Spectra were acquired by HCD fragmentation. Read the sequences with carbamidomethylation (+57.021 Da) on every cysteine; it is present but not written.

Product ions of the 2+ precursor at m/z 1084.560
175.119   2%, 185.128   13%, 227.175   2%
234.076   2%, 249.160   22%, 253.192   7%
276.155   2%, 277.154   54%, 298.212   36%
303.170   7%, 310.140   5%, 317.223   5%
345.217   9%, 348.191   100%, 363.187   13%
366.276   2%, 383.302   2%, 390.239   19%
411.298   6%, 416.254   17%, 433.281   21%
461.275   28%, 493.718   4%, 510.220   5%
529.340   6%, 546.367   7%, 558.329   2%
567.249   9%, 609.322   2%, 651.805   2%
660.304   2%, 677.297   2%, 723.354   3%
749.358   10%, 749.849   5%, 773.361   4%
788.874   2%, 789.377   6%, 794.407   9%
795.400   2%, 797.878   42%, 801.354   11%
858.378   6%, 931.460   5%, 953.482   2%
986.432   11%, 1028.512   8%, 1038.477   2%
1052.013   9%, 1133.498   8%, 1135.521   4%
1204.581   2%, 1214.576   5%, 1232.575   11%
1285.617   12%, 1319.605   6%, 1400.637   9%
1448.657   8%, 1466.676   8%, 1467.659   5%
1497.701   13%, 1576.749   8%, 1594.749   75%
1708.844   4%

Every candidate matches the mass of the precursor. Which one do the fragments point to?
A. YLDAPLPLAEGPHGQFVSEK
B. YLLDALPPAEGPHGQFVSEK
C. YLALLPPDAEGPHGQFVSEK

Answer C: YLALLPPDAEGPHGQFVSEK.

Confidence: 0.99
Fragment ions:
| m/z | ion |
|---|---|
| 185.128 | int LA |
| 227.175 | int LL |
| 249.160 | a2 |
| 276.155 | y2 |
| 277.154 | b2 |
| 298.212 | int LAL |
| 310.140 | int PPD |
| 348.191 | b3 |
| 363.187 | y3 |
| 411.298 | int LALL |
| 433.281 | a4 |
| 461.275 | b4 |
| 510.220 | int PPDAE |
| 609.322 | y5 |
| 749.358 | y14++ |
| 788.874 | y15-H2O++ |
| 794.407 | y7 |
| 797.878 | y15++ |
| 931.460 | y8 |
| 1028.512 | y9 |
| 1214.576 | y11 |
| 1285.617 | y12 |
| 1400.637 | y13 |
| 1497.701 | y14 |
| 1576.749 | y15-H2O |
| 1594.749 | y15 |